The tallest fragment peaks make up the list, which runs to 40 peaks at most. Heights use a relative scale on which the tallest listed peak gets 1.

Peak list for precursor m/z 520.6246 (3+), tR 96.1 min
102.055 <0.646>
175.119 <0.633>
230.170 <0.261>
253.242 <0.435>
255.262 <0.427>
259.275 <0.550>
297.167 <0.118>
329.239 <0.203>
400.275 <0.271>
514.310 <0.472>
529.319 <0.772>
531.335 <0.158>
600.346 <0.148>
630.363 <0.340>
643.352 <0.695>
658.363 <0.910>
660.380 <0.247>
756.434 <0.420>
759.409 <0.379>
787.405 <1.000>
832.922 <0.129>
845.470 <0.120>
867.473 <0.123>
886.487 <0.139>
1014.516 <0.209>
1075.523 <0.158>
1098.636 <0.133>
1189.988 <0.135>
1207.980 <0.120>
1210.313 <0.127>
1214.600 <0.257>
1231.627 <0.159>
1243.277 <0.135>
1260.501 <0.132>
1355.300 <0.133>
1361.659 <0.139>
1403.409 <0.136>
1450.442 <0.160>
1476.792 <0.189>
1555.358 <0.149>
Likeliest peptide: [TMT6plex]-VAEEEIESLRR 0.99
Molecular formula: C63[13C]4H115N18[15N]O23
Bonds covered: 8 of 10
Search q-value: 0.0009
Protein's organism: Mytilus galloprovincialis
Residues whose order the peaks leave open: S8-R10
Fragment matches: 175.119 = y(1), 531.335 = y(4), 660.380 = y(5), 1231.627 = y(10), 329.239 = b(1), 400.275 = b(2), 529.319 = b(3), 658.363 = b(4), 787.405 = b(5), 514.310 = y(4)-NH3, 643.352 = y(5)-NH3, 756.434 = y(6)-NH3, 1014.516 = y(8)-NH3, 1214.600 = y(10)-NH3, 630.363 = a(4), 759.409 = a(5), 102.055 = imm E, 230.170 = whole tag

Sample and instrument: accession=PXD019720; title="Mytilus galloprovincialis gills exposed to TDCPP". Taxonomy: Mytilus galloprovincialis. Conditions of this sample: run type: fraction series; material: gills; mixed conditions: control, solvent control (acetone) and TDCPP 10 µg/L at 7 and 28 days; extract: high pH reversed-phase peptide fraction; fraction: fraction 1. Proteolysis was carried out with trypsin. Which instrument? LTQ Orbitrap Elite.